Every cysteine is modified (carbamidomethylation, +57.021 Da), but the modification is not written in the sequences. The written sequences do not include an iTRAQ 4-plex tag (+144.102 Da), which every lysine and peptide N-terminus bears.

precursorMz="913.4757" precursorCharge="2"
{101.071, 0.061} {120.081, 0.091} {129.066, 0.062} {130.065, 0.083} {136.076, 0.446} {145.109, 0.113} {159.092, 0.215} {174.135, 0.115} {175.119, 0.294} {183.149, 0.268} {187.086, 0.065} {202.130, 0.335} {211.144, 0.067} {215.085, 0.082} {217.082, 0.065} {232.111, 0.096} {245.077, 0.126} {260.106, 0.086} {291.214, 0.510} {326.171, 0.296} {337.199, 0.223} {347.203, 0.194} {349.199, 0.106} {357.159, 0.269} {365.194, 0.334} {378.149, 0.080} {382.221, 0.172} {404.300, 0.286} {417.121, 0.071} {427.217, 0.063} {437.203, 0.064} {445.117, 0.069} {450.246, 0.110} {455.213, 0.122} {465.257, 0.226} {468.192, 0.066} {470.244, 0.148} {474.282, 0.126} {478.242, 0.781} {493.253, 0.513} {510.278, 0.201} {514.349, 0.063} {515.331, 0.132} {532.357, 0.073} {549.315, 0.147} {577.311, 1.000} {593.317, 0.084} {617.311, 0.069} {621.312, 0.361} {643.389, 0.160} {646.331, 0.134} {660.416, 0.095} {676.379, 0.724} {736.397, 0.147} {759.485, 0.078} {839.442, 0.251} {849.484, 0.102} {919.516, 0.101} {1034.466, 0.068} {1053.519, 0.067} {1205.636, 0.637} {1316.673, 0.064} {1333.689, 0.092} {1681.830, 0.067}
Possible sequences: {"GYQQPMQLFIEATR": "99%"}
Theoretical neutral mass: 1824.9314 Da; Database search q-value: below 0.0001; Stretches of unproven order: P5-Q7, F9-E11, A12-T13
Interpreted peaks: Imm-Q at 101.071, Imm-F at 120.081, Imm-Y at 136.076, cleaved tag at 145.109, a1 at 174.135, y1 at 175.119, b1 at 202.130, a2 at 337.199, y3 at 347.203, internal QPM at 357.159, b2 at 365.194, a3 at 465.257, internal PMQL at 470.244, b3 at 493.253, a4 at 593.317, internal PMQLF at 617.311, b4 at 621.312, y6 at 736.397, y7 at 849.484, y10 at 1205.636, y11-NH3 at 1316.673, y11 at 1333.689

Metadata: Sample from Mus musculus. Sample details: material: sperm; itraq mix: Cmtm4 knockout and wild type. The protease used was trypsin. Instrument used: Q Exactive.